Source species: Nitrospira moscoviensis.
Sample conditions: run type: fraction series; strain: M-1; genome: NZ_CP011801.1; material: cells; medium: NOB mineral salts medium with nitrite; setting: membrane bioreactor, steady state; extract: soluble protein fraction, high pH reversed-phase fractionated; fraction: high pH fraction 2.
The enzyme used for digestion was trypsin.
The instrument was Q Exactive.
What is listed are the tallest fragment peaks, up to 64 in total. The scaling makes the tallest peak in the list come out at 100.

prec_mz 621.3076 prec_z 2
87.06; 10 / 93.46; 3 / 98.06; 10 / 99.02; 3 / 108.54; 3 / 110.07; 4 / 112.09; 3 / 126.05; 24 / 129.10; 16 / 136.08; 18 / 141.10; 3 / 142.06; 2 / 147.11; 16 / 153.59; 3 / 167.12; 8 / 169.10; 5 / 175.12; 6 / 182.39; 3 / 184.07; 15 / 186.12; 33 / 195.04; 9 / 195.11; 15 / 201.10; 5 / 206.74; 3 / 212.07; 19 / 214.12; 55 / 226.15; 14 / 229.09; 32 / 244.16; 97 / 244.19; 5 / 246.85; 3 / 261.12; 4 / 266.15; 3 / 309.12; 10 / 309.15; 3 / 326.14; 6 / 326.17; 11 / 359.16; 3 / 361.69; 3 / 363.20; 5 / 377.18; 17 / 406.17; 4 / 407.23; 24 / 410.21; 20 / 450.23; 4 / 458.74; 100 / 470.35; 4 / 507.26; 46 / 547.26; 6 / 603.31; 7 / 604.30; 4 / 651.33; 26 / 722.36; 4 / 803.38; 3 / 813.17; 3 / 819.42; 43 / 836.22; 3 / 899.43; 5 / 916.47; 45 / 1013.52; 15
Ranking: {"NNPPPAPHNQR": "99%"}
Formula: C52H80N20O16
Intensity explained: 52%
Bond coverage: 6 of 10
Organism: Nitrospira moscoviensis
Neutral mass: 1240.601 Da
Annotation:
87.06 → a1
110.07 → immonium H
112.09 → immonium R-17
141.10 → int. PA-28
167.12 → int. PP-28
169.10 → int. PA
175.12 → y1
195.11 → int. PP
201.10 → a2
212.07 → b2-17
229.09 → b2
266.15 → int. PPA
309.12 → b3-17
326.17 → y5^2
361.69 → y6^2
363.20 → int. PPPA
406.17 → b4-17
410.21 → y7^2
450.23 → y8-17^2
458.74 → y8^2
507.26 → y9^2
651.33 → y5
722.36 → y6
819.42 → y7
916.47 → y8
1013.52 → y9